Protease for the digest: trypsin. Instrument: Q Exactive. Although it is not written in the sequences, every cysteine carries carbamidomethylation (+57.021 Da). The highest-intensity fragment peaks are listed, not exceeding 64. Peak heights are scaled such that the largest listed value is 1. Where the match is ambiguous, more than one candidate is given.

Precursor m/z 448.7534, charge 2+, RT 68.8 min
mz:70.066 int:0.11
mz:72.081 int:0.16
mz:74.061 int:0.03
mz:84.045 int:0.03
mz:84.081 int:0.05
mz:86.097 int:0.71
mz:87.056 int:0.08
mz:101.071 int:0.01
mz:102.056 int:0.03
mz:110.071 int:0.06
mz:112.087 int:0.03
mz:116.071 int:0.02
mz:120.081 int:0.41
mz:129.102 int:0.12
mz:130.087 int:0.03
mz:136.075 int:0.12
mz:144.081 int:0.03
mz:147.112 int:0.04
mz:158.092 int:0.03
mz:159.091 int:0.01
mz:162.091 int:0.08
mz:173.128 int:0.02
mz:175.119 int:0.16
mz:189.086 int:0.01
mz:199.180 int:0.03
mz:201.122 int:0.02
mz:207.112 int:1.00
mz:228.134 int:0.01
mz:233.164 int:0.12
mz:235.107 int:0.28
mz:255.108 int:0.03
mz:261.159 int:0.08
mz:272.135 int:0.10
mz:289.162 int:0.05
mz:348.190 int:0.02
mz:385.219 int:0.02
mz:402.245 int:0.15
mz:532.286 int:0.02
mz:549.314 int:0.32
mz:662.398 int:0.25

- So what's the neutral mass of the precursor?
  The calculation (m/z − 1.00728) × 2 returns 895.492 Da.

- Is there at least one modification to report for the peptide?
  The answer is no.

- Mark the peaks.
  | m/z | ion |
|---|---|
| 86.097 | immonium L/I |
| 87.056 | immonium N |
| 112.087 | immonium R-NH3 |
| 120.081 | immonium F |
| 158.092 | y1-NH3 |
| 175.119 | y1 |
| 207.112 | a2 |
| 228.134 | internal IN |
| 233.164 | internal FL-CO |
| 235.107 | b2 |
| 261.159 | internal FL |
| 272.135 | y2-NH3 |
| 289.162 | y2 |
| 348.190 | b3 |
| 385.219 | y3-NH3 |
| 402.245 | y3 |
| 532.286 | y4-NH3 |
| 549.314 | y4 |
| 662.398 | y5 |

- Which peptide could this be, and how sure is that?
  1. SFLFINR: very strong, 99%

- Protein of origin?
  Large ribosomal subunit protein eL24-related N-terminal domain-containing protein (PANT1444_LOCUS14943, A0A7S0EZX2), residues 30 to 36.